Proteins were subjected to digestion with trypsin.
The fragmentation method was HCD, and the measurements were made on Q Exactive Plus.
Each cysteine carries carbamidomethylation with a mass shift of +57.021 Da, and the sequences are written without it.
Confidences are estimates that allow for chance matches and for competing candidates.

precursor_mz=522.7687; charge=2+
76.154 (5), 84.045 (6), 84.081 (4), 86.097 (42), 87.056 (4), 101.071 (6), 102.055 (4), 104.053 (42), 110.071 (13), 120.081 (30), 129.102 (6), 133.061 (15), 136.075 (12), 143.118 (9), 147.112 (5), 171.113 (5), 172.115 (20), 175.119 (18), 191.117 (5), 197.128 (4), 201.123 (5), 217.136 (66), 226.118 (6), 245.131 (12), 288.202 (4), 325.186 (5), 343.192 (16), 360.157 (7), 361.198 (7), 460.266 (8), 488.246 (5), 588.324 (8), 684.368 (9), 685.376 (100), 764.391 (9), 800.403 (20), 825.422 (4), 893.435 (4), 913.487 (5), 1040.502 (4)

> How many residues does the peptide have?
The peptide is 8 residues long.

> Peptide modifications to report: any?
No modifications to list.

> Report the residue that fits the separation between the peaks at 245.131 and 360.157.
The step is 115.026; aspartate (D) has residue mass 115.027 and matches it.

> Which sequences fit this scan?
MLDPQVWR
Chance of being right: 99%
Other contenders: none in contention

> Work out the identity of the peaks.
175.119 y1, 361.198 y2, 460.266 y3, 588.324 y4, 685.376 y5, 343.192 y5++, 800.403 y6, 913.487 y7, 245.131 b2, 360.157 b3, 217.136 a2, 226.118 PQ internal, 325.186 PQV internal, 84.045 imm Q-NH3, 86.097 imm L/I, 101.071 imm Q, 104.053 imm M

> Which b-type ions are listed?
b2 and b3.

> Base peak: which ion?
The ion observed at m/z 685.376 is y5. It represents the last 5 residues (PQVWR), charge 1+.

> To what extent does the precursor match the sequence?
Error +0.6 ppm vs. calculated m/z 522.7684.

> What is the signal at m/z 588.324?
m/z 588.324 = y4; the last 4 residues (QVWR), charge 1+.